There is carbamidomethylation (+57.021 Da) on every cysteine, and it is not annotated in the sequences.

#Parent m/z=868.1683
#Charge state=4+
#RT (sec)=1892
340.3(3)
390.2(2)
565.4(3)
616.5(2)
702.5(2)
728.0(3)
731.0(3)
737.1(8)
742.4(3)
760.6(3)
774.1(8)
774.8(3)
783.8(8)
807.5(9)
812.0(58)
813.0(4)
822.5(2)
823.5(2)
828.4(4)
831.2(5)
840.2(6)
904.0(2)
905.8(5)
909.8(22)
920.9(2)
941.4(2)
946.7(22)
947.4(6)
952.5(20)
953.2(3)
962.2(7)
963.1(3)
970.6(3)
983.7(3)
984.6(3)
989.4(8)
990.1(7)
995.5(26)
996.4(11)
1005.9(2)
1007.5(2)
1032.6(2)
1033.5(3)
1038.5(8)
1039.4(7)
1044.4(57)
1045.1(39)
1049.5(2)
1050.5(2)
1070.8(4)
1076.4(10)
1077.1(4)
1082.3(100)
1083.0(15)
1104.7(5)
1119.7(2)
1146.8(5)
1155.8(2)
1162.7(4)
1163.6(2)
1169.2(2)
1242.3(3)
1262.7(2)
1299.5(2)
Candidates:
1. IIIFEQENFQGHSHELSGPCPNLKETGMEK | secure, 99%
PTMs: only the fixed ones
Share of listed intensity explained: 36%
Bonds covered: 13 of 29
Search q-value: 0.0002
Order taken from the database: E7-N8, F9-Q10, S13-L16, S17-P19, N22-E25, T26-K30
Fragment matches: 565.4 y5, 1049.5 y9, 1146.8 y10, 1007.5 y18++, 1076.4 y19++, 1104.7 y20++, 1242.3 y22++, 909.8 y24+++, 952.5 y25+++, 995.5 y26+++, 1044.4 y27+++, 340.3 b3, 616.5 b5, 1262.7 b10, 962.2 b16++, 1083.0 b19++, 1162.7 b20++, 1032.6 y9-NH3, 989.4 y26-H2O+++, 970.6 b8-NH3, 1038.5 y27-H2O+++ or y27-NH3+++

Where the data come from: Organism: Rattus norvegicus. Protein digestion was performed with trypsin. Instrument = LTQ Orbitrap Velos. The fragment scans are low resolution (about ±0.5 m/z).